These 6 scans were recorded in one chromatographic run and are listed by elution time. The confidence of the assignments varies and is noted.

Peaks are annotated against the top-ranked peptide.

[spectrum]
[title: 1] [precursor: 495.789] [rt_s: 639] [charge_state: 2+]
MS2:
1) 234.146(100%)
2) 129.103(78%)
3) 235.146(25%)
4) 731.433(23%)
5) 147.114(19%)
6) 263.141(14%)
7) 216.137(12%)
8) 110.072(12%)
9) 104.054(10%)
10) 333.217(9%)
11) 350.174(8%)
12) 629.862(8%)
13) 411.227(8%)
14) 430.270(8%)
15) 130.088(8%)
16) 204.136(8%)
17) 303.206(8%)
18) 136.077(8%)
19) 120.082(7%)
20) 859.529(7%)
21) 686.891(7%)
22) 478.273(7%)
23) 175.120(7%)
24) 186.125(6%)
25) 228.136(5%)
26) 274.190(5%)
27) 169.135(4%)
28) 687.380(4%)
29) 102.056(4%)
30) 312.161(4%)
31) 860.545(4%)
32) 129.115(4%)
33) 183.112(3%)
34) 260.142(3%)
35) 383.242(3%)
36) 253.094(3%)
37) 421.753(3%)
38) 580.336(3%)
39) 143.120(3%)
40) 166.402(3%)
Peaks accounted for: 129.103: y(1)-H2O | 731.433: y(7) | 147.114: y(1) | 104.054: imm. M | 430.270: y(8)++ | 130.088: y(1)-NH3 | 204.136: y(2) | 303.206: y(3) | 859.529: y(8) | 186.125: y(2)-H2O | 260.142: b(2) | 421.753: y(8)-NH3++
Suggested sequence: MKDLTVVGK
Match probability: 98%
Explained intensity: 39%

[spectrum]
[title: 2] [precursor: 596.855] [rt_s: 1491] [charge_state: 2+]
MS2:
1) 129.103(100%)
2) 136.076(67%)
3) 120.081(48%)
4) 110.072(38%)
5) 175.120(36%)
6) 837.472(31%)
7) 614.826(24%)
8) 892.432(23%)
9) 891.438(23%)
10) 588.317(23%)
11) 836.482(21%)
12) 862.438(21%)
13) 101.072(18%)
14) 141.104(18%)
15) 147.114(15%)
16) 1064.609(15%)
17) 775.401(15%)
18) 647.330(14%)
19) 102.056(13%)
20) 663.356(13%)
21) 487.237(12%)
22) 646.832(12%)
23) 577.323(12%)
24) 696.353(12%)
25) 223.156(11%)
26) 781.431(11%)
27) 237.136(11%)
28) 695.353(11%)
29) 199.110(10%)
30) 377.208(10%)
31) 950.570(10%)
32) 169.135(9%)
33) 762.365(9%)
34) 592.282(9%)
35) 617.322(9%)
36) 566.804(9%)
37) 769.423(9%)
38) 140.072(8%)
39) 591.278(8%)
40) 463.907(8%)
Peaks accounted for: 129.103: y(1)-H2O | 120.081: imm. F | 837.472: y(7) | 147.114: y(1) | 1064.609: y(9) | 102.056: imm. E | 577.323: y(5) | 377.208: y(3) | 950.570: y(8)
Suggested sequence: KNIFISLTEK
Match probability: 99%
Explained intensity: 33%
Further peaks fit a co-eluting peptide: HVYSFQYSGTDDLVR, 3+, precursor 596.29. Ions: 175.120: y(1) | 237.136: b(2) | 487.237: b(4) | 762.365: b(6) | 775.401: y(7) | 862.438: y(8)

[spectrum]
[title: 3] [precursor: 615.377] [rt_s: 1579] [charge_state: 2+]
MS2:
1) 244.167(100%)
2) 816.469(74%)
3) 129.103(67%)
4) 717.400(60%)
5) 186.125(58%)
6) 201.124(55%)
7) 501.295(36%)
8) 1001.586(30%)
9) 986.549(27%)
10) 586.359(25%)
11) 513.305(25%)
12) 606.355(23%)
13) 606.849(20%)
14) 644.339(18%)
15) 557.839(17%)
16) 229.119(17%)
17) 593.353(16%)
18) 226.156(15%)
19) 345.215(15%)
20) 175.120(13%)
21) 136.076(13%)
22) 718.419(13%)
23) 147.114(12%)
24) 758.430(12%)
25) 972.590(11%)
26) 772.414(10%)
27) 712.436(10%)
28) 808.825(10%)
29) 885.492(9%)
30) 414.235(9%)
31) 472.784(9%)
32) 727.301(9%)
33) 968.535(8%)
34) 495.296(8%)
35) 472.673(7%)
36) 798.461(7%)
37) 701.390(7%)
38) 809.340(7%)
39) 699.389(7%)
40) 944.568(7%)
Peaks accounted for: 606.355: precursor-H2O++ | 606.849: precursor-NH3++ | 175.120: y(1) | 972.590: y(8) | 712.436: b(6)
Suggested sequence: TRELLVPVFR
Match probability: 90%
Explained intensity: 9%
Further peaks fit a co-eluting peptide: DLGKVMGALTPK, 2+, precursor 615.35. Ions: 147.114: y(1) | 229.119: b(2) | 244.167: y(2) | 345.215: y(3) | 414.235: b(4) | 513.305: b(5) | 586.359: y(6) | 644.339: b(6) | 717.400: y(7) | 816.469: y(8) | 885.492: b(9) | 1001.586: y(10)

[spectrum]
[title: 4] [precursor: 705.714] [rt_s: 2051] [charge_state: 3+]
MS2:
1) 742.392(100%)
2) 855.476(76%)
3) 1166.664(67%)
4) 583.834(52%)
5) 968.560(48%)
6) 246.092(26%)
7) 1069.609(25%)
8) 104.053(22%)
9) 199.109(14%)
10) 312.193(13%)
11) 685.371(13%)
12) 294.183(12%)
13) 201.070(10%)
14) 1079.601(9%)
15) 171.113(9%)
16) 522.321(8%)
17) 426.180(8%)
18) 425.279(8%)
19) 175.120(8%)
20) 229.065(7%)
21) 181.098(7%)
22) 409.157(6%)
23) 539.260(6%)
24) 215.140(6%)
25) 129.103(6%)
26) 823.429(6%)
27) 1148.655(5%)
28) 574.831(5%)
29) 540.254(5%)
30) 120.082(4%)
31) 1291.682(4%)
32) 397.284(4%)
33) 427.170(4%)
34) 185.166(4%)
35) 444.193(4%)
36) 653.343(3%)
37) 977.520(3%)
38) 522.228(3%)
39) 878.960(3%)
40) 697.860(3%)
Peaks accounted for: 104.053: imm. M | 175.120: y(1) | 215.140: a(2) | 823.429: y(14)++ | 878.960: y(15)-NH3++ | 697.860: b(12)-NH3++
Suggested sequence: EIVQTEINNLKEMGVEIR
Match probability: 60%
Further peaks fit a co-eluting peptide: MNPTLLGYTFVR, 2+, precursor 706.38. Ions: 246.092: b(2) | 444.193: b(4) | 685.371: y(5) | 742.392: y(6) | 855.476: y(7) | 968.560: y(8) | 1069.609: y(9) | 1166.664: y(10)

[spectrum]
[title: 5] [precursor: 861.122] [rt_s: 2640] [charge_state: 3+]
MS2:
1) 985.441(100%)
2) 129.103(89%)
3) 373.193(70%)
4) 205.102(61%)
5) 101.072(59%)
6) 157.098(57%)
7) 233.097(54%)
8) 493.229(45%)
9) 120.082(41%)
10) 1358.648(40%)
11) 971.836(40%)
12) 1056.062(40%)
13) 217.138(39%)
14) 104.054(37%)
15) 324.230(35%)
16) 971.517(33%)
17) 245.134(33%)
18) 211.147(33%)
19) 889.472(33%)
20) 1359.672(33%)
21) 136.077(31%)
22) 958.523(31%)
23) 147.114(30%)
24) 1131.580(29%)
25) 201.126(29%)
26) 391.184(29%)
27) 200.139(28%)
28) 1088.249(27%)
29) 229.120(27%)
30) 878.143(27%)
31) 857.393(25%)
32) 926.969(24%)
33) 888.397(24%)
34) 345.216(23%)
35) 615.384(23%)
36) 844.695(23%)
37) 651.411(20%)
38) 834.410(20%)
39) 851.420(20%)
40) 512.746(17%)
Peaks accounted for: 985.441: y(9) | 129.103: y(1)-H2O | 373.193: b(3) | 101.072: imm. Q | 493.229: y(9)++ | 1358.648: y(12) | 217.138: a(2) | 104.054: imm. M | 324.230: PLL internal | 245.134: b(2) | 136.077: imm. Y | 147.114: y(1) | 201.126: y(2)-NH3 | 200.139: y(2)-H2O | 888.397: y(8) | 651.411: PLLVLD internal
Suggested sequence: MLQVPLLVLDTPYLPGEMTDHAK
Match probability: 90%
Explained intensity: 48%

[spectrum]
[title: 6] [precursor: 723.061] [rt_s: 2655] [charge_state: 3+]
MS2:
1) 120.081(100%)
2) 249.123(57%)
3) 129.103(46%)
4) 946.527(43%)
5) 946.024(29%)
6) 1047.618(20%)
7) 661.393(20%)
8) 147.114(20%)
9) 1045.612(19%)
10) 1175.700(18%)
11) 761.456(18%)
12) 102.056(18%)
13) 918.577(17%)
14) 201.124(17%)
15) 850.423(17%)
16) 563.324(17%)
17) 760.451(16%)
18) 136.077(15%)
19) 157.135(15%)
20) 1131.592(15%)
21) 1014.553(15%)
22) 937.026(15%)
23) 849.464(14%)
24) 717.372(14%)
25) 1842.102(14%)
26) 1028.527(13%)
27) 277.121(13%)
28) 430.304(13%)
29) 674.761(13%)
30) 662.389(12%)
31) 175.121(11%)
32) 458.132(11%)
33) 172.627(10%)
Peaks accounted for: 120.081: imm. F | 249.123: a(2) | 129.103: y(1)-H2O | 946.527: y(17)++ isotope | 946.024: y(17)++ | 147.114: y(1) | 1175.700: y(10) | 102.056: imm. E | 918.577: y(8) | 201.124: VT internal | 937.026: y(17)-H2O++ | 717.372: precursor-NH3+++ | 277.121: b(2) | 430.304: y(4)
Suggested sequence: FESGEEVTIEKLFEVGLIK
Match probability: 90%
Explained intensity: 59%

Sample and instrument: The sample derives from Acididesulfobacillus acetoxydans. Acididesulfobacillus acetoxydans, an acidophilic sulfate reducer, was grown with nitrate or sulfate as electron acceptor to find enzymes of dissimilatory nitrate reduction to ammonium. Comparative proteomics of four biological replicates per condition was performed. Recorded for this sample: strain: DSM 29876; material: cells; medium: anoxic basal medium with glycerol and yeast extract; time: mid-exponential phase; treatment: nitrate as electron acceptor (20 mM nitrate). Protein cleavage by trypsin. The fragmentation method was HCD, and the measurements were made on Orbitrap Exploris 480.